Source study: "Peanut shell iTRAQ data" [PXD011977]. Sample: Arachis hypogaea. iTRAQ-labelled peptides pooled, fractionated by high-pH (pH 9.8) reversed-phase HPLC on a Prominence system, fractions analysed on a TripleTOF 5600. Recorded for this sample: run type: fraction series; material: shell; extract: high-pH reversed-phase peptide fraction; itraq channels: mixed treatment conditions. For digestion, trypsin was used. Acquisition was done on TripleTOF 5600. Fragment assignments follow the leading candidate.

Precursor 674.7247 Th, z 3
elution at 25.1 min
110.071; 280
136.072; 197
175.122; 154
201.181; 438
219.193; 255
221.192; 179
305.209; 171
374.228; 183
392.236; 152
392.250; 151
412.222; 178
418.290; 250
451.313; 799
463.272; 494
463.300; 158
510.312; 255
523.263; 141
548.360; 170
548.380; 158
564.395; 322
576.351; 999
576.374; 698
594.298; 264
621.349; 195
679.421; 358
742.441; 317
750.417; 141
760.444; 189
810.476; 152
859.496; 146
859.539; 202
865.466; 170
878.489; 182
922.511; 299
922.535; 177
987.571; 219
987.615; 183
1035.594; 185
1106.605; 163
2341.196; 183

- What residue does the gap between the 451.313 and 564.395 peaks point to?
  A gap of 113.082 fits leucine or isoleucine (L/I), residue mass 113.084.

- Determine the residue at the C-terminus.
  Lysine [K].

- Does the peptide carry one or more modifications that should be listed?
  Yes, the peptide carries an iTRAQ 8-plex tag on the N-terminus and an iTRAQ 8-plex tag on K13.

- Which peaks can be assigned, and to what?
  451.31 y1 +K[+304.2054]
564.40 y2 +L
679.42 y3 +D
922.51 y5 +DQ
1035.59 y6 +I
392.25 b1 +[+304.2054]-S
463.27 b2 +A
576.37 b3 +L
760.44 b5 +PS
987.57 b7 +VQ
742.44 b5-H2O
548.38 a3
305.21 intact tag

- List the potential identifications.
  [+304.2054]-SALPSVQIDQDLK[+304.2054] (0.99)

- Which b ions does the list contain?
  b1, b2, b3, b5 and b7.

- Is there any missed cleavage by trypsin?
  There are none.